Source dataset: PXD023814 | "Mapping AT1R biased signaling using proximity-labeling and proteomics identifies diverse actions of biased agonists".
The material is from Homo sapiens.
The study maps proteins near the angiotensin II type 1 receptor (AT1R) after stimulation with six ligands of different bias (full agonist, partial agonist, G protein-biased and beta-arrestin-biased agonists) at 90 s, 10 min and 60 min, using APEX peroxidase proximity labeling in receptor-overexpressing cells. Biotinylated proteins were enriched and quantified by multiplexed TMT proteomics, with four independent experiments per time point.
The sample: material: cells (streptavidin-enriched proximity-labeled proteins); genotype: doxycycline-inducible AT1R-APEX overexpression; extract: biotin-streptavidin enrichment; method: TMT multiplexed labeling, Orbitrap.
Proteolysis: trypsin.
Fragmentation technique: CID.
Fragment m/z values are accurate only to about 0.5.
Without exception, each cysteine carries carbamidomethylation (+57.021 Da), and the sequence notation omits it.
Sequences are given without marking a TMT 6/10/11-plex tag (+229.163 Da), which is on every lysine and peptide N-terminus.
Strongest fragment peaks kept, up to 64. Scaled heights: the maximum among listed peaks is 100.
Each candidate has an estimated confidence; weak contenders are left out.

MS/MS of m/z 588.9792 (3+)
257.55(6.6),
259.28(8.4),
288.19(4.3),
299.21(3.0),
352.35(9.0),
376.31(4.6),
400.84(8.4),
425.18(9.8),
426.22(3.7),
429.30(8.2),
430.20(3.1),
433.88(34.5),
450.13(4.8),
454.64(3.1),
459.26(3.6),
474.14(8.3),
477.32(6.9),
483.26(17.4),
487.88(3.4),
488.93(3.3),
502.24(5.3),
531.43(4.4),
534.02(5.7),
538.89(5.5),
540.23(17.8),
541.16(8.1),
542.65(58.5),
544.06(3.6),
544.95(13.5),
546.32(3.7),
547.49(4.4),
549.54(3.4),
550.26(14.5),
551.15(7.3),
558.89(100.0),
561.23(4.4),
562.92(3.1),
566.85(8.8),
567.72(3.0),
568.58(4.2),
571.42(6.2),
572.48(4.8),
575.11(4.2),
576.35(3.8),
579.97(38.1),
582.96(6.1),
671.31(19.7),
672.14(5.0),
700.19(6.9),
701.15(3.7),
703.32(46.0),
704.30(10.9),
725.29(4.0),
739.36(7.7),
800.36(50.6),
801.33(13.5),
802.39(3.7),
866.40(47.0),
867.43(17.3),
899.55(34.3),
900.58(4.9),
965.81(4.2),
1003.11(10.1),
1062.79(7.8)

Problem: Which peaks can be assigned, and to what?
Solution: 288.19 (y2 +LR) | 425.18 (y3 +H) | 540.23 (y4 +D) | 703.32 (y5 +Y) | 352.35 (y5(2+)) | 866.40 (y6 +Y) | 433.88 (y6(2+)) | 483.26 (y7(2+) +V) | 429.30 (b2 +QA) | 671.31 (b4 +IE) | 800.36 (b5 +E) | 400.84 (b5(2+)) | 899.55 (b6 +V) | 739.36 (b10(2+)) | 474.14 (y7-H2O(2+)) | 426.22 (y3 isotope) | 430.20 (b2 isotope) | 541.16 (y4 isotope) | 672.14 (b4 isotope) | 801.33 (b5 isotope) | 867.43 (y6 isotope) | 900.58 (b6 isotope)

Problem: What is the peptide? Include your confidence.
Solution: QAIEEVYYDHLR
Reliability: high, 99%

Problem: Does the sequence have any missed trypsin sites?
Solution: Missed sites: 0.

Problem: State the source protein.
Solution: Pleckstrin homology-like domain family B member 1 (PHLDB1, Q86UU1), residues 1305 to 1316 (shared; other genes: 1).

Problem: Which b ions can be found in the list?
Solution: b2, b4, b5, b6 and b10.

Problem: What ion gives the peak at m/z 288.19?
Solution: Identity of m/z 288.19: y2 - the last 2 residues (LR), charge 1+.